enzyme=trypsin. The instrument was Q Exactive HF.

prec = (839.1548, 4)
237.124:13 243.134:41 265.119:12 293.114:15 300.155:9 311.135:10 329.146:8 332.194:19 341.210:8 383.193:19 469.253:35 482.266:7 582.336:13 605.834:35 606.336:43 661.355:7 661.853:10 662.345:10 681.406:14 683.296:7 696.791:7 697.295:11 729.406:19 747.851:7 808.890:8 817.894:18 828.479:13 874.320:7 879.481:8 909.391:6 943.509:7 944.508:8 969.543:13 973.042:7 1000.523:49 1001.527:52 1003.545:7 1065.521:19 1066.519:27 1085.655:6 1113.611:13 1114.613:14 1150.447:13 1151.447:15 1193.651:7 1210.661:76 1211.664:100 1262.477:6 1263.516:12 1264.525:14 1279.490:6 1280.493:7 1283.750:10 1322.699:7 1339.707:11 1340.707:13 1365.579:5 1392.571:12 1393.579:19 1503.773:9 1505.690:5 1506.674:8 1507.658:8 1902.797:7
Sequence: unknown
Neutral mass: 3352.590 Da